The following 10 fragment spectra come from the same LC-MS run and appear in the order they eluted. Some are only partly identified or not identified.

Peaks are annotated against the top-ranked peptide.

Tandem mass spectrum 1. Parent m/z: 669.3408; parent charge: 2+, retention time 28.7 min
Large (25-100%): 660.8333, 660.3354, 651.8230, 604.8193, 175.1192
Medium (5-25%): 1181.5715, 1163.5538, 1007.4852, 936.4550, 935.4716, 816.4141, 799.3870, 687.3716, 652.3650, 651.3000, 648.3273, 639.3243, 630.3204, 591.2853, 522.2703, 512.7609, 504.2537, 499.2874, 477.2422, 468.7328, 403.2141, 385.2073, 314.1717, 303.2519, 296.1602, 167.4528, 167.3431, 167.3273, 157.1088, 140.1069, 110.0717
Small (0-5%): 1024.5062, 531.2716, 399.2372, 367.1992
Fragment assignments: imm(H) 110.0717 | y1-H2O 157.1088 | y1 175.1192 | b2-H2O 296.1602 | b2 314.1717 | b3-H2O 367.1992 | b3 385.2073 | y3 403.2141 | y8-NH3^2+ 468.7328 | y8^2+ 477.2422 | b4-H2O 504.2537 | y9^2+ 512.7609 | b4 522.2703 | y10^2+ 604.8193 | b5 651.3000 | parent-H2O^2+ 660.3354 | parent-NH3^2+ 660.8333 | y6 687.3716 | y7-NH3 799.3870 | y7 816.4141 | b8 935.4716 | y8-NH3 936.4550 | y9-NH3 1007.4852 | y9 1024.5062 | b10 1163.5538
Match: EK(prop)AHEGARPMR
Probability correct: 0.90
Mods: propionylation on K2 | Mass error: +0.0 ppm | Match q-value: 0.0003 | Residues the ladder does not order: G6-R8, P9-M10

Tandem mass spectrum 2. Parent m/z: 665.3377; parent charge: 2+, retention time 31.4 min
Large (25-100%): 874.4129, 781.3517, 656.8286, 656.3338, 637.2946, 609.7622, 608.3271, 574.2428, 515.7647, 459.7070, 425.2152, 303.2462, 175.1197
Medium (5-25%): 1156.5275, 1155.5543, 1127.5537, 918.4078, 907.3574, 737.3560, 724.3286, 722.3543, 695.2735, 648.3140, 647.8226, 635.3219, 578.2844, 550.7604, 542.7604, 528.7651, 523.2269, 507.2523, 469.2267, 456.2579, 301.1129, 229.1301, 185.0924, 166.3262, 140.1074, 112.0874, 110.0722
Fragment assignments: imm(H) 110.0722 | imm(R-NH3) 112.0874 | y1 175.1197 | y2-NH3 229.1301 | b3 456.2579 | b8^2+ 469.2267 | y9-NH3^2+ 507.2523 | y9^2+ 515.7647 | b9^2+ 542.7604 | b10^2+ 578.2844 | y6 608.3271 | parent-H2O^2+ 656.3338 | parent-NH3^2+ 656.8286 | b5 722.3543 | y7 737.3560 | y8 874.4129 | y10-H2O 1127.5537 | b10 1155.5543
Match: K(prop)DRHEASGFAR
Probability correct: 0.85
Mods: propionylation on K1 | Mass error: +1.7 ppm | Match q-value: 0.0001 | Residues the ladder does not order: K1-D2, A6-G8

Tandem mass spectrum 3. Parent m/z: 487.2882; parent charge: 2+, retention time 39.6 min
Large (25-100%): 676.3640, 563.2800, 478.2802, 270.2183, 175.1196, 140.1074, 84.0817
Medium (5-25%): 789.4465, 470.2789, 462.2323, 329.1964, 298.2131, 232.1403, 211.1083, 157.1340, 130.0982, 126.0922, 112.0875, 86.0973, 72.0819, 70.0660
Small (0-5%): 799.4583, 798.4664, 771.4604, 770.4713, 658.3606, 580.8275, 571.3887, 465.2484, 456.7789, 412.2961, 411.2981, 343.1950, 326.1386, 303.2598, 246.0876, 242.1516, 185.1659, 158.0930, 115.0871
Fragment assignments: imm(L/I) 86.0973 | imm(R-NH3) 112.0875 | a1 157.1340 | y1-NH3 158.0930 | y1 175.1196 | y2 232.1403 | a2 270.2183 | b2 298.2131 | b3 411.2981 | y4 462.2323 | parent-H2O^2+ 478.2802 | y5 563.2800 | y6 676.3640 | a7 771.4604 | y7 789.4465 | b7 799.4583
Match: K(prop)ILTTEGR
Probability correct: 0.85
Other candidates: (prop)-KILTTEGR 0.05
Same sequence; the site is what is uncertain.
Mods: propionylation on K1 | Mass error: +1.5 ppm | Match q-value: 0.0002 | Residues the ladder does not order: T5-E6

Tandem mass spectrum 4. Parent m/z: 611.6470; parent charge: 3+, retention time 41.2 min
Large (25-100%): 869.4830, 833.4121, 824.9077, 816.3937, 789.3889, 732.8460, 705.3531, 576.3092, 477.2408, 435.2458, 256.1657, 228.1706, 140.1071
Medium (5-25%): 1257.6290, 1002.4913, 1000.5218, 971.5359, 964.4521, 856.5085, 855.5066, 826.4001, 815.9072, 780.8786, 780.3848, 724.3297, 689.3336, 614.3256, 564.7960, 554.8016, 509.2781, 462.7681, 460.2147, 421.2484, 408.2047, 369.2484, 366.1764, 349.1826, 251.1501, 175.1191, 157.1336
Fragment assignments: a1 157.1336 | y1 175.1191 | a2 228.1706 | b2 256.1657 | y3 349.1826 | b3 369.2484 | y7-H2O^2+ 408.2047 | b7^2+ 435.2458 | y4-NH3 460.2147 | y4 477.2408 | b9^2+ 564.7960 | y5 576.3092 | y11^2+ 689.3336 | y6 705.3531 | y12-NH3^2+ 724.3297 | y12^2+ 732.8460 | y13-H2O^2+ 780.3848 | y13-NH3^2+ 780.8786 | y13^2+ 789.3889 | y14-H2O^2+ 815.9072 | y14^2+ 824.9077 | y7 833.4121 | b7 869.4830 | y8 964.4521 | b8 1000.5218 | b10 1257.6290
Match: K(prop)ALSRQEMQEVQSSR
Probability correct: 0.85
Mods: propionylation on K1 | Mass error: -1.0 ppm | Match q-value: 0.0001 | Residues the ladder does not order: R5-E7

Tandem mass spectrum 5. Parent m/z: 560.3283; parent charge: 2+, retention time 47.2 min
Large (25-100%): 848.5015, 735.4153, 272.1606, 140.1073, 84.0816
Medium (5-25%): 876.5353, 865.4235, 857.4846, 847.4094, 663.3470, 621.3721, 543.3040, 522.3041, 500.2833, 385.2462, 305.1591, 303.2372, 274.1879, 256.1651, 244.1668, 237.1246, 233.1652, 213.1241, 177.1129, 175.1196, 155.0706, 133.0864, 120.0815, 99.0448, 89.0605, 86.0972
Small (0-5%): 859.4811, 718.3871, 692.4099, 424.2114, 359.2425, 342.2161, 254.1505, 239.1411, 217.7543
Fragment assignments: imm(L/I) 86.0972 | y1 175.1196 | a2 244.1668 | b2-H2O 254.1505 | b2 272.1606 | y2-NH3 342.2161 | y2 359.2425 | b3 385.2462 | y3 522.3041 | y4 621.3721 | y5-NH3 718.3871 | y5 735.4153 | y6 848.5015
Match: SK(prop)INVYK(prop)R
Probability correct: 0.90
Mods: propionylation on K2 and propionylation on K7 | Mass error: -2.5 ppm | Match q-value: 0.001 | Residues the ladder does not order: S1-K2

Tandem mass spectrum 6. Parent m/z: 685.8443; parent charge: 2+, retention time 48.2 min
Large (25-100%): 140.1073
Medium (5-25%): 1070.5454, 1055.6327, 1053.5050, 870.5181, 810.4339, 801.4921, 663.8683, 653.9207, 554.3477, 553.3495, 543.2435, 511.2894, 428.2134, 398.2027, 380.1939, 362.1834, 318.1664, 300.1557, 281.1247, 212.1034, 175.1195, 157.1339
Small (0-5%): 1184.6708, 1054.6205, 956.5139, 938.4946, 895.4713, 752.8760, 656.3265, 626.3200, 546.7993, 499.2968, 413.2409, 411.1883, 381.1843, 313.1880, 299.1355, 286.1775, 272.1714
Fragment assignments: b2 212.1034 | b3-H2O 281.1247 | b3 299.1355 | y2-H2O 300.1557 | y2 318.1664 | b4-H2O 380.1939 | b4-NH3 381.1843 | b4 398.2027 | internal-IDK(prop) 413.2409 | internal-DK(prop)Q 428.2134 | b5 511.2894 | y4-H2O 543.2435 | b6 626.3200 | b7 810.4339 | b8 938.4946
Match: NPSVIDK(prop)QDK(prop)D
Probability correct: 0.90
Mods: propionylation on K7 and propionylation on K10 | Mass error: +1.1 ppm | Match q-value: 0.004 | Residues the ladder does not order: N1-P2, K10-D11

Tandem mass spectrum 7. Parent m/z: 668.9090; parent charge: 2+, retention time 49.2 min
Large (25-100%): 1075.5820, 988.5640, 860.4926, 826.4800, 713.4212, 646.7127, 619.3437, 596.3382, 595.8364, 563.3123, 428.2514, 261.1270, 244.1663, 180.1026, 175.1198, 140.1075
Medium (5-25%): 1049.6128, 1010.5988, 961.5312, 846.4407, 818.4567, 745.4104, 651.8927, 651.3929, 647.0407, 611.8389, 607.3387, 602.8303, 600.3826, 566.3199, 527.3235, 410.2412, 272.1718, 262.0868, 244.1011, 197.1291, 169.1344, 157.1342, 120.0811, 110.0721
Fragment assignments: y1 175.1198 | b7-NH3^2+ 410.2412 | y6 600.3826 | y8 826.4800 | y9 1010.5988 | b10 1049.6128
Match: GLRK(prop)PEVGGVIR
Probability correct: 0.40

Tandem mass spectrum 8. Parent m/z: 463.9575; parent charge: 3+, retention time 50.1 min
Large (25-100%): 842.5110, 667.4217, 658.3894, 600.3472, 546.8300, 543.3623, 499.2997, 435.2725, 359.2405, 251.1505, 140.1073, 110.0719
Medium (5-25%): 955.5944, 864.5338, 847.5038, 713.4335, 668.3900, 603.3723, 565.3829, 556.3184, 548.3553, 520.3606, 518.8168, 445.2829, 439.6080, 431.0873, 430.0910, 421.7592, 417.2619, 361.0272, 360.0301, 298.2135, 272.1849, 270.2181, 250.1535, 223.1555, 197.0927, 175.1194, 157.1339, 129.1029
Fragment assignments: no ion series assigned
Match: no confident match

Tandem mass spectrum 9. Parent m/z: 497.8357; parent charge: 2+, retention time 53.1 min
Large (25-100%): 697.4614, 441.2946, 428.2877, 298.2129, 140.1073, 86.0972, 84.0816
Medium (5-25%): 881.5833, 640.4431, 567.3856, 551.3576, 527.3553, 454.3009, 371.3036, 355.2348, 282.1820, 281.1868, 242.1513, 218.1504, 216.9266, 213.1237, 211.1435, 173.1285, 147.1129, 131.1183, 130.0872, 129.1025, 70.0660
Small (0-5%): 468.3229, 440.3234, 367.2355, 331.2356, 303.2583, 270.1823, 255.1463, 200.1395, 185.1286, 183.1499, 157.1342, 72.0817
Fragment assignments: imm(P) 70.0660 | imm(V) 72.0817 | imm(K-NH3) 84.0816 | imm(L/I) 86.0972 | y1-H2O 129.1025 | y1-NH3 130.0872 | y1 147.1129 | internal-LA-CO 157.1342 | internal-PL-CO 183.1499 | internal-LA 185.1286 | y2-H2O 200.1395 | internal-PL 211.1435 | y2 218.1504 | internal-K(prop)G 242.1513 | internal-GIV 270.1823 | b2-NH3 281.1868 | internal-PLA 282.1820 | b2 298.2129 | y3 331.2356 | b3 355.2348 | internal-GIVP 367.2355 | y4 428.2877 | a4 440.3234 | y8^2+ 441.2946 | internal-K(prop)GIV 454.3009 | b4 468.3229 | y5 527.3553 | b5 567.3856 | y6 640.4431 | y7 697.4614 | y8 881.5833
Match: LK(prop)GIVPLAK
Probability correct: 0.90
Mods: propionylation on K2 | Mass error: -1.8 ppm | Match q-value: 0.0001 | Residues the ladder does not order: none

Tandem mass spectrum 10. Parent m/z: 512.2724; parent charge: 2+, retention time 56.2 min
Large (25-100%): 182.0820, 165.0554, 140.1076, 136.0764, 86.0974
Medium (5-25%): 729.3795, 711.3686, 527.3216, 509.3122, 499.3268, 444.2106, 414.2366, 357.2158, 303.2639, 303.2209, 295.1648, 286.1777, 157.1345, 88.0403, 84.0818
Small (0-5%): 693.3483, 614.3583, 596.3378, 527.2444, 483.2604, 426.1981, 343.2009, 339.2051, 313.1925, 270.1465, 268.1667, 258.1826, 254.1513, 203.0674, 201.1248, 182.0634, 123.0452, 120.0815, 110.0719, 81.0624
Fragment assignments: imm(L/I) 86.0974 | imm(D) 88.0403 | imm(Y) 136.0764 | a1 157.1345 | y1 182.0820 | internal-LS 201.1248 | internal-SD 203.0674 | a2 258.1826 | b2-H2O 268.1667 | b2 286.1777 | y2 295.1648 | b3-H2O 339.2051 | internal-TAGL 343.2009 | b3 357.2158 | b4 414.2366 | a5 499.3268 | b5-H2O 509.3122 | b5 527.3216 | b6-H2O 596.3378 | b6 614.3583 | b7-H2O 711.3686 | b7 729.3795
Match: K(prop)TAGLSDLY
Probability correct: 0.45
Other candidates: (prop)-KTAGLSDLY 0.45
Same sequence; the site is what is uncertain.

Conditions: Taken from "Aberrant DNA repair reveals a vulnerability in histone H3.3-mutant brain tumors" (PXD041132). The sample was sourced from Homo sapiens. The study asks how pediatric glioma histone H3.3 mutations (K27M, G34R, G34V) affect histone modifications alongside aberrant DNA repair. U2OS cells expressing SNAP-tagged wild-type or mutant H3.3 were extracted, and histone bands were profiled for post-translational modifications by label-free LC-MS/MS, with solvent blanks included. Sample conditions: strain: U2OS; material: cells (histone gel bands from total extract). Digested with trypsin. Instrument and fragmentation method: Q Exactive HF, HCD.